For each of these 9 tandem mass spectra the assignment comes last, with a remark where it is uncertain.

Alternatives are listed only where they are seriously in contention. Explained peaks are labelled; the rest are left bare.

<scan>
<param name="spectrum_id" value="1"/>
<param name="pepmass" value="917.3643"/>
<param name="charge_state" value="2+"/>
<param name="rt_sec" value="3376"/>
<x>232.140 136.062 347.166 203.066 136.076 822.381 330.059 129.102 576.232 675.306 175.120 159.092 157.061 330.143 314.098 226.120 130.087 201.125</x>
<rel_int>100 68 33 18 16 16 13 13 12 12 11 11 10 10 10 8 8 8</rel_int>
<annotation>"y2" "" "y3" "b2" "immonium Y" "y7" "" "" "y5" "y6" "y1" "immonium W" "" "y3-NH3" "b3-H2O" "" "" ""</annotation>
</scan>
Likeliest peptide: SDESYDWEFVNDN[Deamidated]GR
Confidence in the match: near certain
Mass error: +0.8 ppm; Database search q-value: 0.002; Organism: Bacillus subtilis

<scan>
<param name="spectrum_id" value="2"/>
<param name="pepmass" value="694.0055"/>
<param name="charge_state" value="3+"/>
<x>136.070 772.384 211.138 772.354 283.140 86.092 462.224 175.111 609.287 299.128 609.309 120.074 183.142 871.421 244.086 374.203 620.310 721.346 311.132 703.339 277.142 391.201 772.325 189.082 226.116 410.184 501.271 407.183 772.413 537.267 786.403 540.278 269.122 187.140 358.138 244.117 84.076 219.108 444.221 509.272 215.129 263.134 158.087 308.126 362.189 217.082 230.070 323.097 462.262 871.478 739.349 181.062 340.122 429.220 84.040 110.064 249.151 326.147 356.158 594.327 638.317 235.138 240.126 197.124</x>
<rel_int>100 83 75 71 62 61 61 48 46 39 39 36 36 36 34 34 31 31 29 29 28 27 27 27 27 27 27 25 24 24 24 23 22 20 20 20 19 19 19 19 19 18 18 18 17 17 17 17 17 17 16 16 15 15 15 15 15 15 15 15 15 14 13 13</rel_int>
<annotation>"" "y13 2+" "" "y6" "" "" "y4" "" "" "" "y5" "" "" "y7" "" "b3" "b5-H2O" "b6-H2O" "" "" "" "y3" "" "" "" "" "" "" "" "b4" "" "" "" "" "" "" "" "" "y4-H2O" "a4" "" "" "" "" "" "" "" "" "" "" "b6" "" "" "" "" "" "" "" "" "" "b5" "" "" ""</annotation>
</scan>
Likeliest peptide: PLYYTTINDQVYFASER
Confidence in the match: near certain
Mass error: -0.1 ppm; Organism: Bacillus subtilis

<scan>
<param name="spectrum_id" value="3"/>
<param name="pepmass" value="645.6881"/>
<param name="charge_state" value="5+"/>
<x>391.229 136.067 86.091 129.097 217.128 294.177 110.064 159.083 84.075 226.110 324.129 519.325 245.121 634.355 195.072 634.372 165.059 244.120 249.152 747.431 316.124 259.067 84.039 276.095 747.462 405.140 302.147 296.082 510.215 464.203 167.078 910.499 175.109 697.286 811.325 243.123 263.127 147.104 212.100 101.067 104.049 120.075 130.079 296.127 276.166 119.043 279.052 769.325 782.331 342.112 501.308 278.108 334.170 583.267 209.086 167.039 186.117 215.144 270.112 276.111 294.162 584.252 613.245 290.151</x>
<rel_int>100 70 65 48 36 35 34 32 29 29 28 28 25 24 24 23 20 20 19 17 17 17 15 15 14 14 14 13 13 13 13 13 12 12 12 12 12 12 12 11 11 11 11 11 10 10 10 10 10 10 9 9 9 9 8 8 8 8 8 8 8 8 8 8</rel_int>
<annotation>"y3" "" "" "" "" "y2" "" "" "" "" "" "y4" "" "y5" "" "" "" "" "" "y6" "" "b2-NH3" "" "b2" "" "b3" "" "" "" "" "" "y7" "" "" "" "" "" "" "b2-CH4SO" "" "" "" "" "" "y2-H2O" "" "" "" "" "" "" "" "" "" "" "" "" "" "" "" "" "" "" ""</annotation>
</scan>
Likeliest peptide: M[Oxidation]QEAS[Phospho]N[Deamidated]GKDTMTGHWEIMGLYIDKPFK
Confidence in the match: toss-up
Other possibilities: M[Oxidation]QEAS[Phospho]NGKDTMTGHWEIMGLYIDKPFK isolated at M+1 (long shot); M[Oxidation]QEASNGKDT[Phospho]MTGHWEIMGLYIDKPFK isolated at M+1 (long shot); M[Oxidation]QEASNGKDTMT[Phospho]GHWEIMGLYIDKPFK isolated at M+1 (long shot)
Organism: Bacillus subtilis

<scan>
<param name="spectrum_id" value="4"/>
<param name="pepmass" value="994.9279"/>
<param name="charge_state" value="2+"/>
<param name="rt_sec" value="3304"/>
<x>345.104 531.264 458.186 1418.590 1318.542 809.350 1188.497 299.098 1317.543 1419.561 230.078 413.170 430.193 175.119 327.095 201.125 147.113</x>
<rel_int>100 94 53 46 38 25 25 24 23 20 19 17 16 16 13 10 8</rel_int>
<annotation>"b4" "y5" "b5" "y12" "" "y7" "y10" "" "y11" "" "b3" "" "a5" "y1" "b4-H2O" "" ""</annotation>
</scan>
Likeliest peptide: N[Deamidated]GGDILTESYEYDANGNR
Confidence in the match: very likely
Mass error: +0.9 ppm; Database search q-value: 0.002; Organism: Bacillus subtilis

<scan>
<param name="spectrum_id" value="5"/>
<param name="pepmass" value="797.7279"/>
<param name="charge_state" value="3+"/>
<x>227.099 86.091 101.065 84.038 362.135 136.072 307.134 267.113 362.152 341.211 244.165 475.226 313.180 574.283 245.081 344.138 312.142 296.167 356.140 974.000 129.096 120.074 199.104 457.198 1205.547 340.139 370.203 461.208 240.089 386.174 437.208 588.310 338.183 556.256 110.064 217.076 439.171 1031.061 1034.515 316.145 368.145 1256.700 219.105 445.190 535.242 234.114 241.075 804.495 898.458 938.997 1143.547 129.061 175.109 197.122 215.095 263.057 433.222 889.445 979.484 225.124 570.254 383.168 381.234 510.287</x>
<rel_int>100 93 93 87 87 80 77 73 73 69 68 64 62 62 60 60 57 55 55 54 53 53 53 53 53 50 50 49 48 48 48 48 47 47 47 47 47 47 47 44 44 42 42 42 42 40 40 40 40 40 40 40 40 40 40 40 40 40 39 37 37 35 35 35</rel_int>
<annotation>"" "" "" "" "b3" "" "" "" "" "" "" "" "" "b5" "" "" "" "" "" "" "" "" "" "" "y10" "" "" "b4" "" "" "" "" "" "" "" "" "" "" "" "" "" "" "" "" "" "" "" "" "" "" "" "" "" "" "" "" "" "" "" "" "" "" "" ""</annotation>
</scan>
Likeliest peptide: VDM[Oxidation]VLIQQEIPEETVDEVC[Carbamidomethyl]K isolated at M+1
Confidence in the match: long shot

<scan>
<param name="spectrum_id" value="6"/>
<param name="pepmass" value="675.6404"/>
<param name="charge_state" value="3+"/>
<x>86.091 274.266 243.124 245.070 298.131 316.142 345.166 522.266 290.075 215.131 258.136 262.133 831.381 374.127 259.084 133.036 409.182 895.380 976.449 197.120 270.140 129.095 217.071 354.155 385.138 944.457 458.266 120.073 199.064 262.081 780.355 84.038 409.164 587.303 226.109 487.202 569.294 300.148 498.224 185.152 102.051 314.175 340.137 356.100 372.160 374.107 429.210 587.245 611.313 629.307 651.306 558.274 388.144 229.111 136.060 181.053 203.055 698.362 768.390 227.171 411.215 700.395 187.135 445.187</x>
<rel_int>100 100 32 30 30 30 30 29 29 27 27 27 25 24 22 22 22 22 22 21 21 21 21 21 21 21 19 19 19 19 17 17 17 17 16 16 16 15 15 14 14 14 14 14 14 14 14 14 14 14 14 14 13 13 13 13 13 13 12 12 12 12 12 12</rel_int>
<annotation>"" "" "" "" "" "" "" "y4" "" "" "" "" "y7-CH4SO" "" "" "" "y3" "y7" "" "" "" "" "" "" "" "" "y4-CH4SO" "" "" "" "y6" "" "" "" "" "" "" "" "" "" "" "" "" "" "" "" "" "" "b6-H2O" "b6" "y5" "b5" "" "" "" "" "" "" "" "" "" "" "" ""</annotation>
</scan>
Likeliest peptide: N[Deamidated]SLIEAVC[Carbamidomethyl]ELDEELM[Oxidation]DK
Confidence in the match: toss-up
Other possibilities: NSLIEAVC[Carbamidomethyl]ELDEELM[Oxidation]DK isolated at M+1 (long shot)
Either deamidation, or the instrument picked a heavier isotope.

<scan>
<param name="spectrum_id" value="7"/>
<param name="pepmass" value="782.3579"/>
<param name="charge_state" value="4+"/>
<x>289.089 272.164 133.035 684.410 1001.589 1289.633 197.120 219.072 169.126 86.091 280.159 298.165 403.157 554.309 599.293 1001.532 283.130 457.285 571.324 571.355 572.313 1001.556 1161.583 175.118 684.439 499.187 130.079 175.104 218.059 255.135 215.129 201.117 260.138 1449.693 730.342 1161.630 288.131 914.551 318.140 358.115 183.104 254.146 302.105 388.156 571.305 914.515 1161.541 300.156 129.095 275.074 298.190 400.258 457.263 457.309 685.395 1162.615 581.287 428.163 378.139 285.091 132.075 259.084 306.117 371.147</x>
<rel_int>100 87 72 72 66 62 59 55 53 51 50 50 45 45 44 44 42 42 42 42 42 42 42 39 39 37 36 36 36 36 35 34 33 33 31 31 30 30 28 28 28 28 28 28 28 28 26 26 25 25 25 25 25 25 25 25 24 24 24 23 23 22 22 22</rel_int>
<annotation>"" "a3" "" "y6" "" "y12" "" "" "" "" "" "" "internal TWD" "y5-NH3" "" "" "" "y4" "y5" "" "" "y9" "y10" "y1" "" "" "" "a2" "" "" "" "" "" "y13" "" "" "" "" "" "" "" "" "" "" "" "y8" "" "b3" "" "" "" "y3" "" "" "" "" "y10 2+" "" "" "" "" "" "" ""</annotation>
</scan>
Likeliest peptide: TTPVTWDMNC[Carbamidomethyl]LEEVC[Carbamidomethyl]GAC[Carbamidomethyl]SMVINGKPR isolated at M+1
Confidence in the match: likely
Other possibilities: TTPVTWDMN[Deamidated]C[Carbamidomethyl]LEEVC[Carbamidomethyl]GAC[Carbamidomethyl]SMVINGKPR (long shot)
Either deamidation, or the instrument picked a heavier isotope.
Organism: Bacillus subtilis

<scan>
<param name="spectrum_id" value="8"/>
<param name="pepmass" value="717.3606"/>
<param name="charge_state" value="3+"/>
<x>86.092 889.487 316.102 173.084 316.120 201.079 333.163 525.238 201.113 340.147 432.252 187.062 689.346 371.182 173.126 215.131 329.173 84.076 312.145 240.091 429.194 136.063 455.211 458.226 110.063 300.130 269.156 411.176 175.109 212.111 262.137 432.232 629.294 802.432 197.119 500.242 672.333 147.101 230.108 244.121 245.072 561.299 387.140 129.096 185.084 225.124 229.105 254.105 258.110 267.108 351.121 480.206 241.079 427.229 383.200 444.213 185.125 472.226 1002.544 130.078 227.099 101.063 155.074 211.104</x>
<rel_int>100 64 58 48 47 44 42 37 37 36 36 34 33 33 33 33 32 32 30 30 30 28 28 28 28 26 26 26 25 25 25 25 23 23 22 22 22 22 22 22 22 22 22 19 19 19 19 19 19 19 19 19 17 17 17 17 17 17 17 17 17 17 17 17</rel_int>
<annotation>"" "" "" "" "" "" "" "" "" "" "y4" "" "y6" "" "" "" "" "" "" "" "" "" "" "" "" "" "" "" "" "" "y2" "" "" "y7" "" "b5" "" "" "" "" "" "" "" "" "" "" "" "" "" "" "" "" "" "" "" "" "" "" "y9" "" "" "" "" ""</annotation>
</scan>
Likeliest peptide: AEDALEIDTTSLSIQEVADK isolated at M+2
Confidence in the match: likely

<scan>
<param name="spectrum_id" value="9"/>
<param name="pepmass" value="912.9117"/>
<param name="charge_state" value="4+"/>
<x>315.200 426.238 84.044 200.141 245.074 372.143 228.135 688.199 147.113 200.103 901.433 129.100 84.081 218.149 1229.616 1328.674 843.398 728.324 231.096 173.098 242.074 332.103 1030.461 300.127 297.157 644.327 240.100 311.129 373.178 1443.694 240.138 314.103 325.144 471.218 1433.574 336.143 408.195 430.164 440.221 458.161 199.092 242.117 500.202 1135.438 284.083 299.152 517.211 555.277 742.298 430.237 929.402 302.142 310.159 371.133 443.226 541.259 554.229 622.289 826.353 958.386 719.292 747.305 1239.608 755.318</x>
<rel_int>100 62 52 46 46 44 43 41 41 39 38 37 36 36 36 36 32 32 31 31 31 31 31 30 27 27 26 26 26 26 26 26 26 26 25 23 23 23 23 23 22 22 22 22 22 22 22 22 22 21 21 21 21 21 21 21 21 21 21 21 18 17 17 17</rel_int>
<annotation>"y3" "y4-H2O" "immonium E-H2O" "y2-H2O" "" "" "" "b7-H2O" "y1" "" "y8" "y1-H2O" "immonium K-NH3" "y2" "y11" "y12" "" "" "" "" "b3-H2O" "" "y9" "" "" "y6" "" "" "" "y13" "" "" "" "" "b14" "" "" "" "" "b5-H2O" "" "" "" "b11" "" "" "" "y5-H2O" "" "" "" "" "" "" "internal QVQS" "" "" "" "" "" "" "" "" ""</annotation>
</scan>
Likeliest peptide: GSDESDDAKTEAQVQSTAEAGQDVAKEEQAQ[Deamidated]EPAK
Confidence in the match: likely
Other possibilities: GSDESDDAKTEAQVQSTAEAGQDVAKEEQ[Deamidated]AQEPAK (long shot)
The doubt is over which residue is modified.
Organism: Bacillus subtilis

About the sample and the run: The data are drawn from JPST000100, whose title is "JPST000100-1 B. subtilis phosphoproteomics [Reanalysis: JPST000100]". The biological material was derived from Bacillus subtilis. Proteolysis: trypsin. For these measurements the instrument was TripleTOF 5600.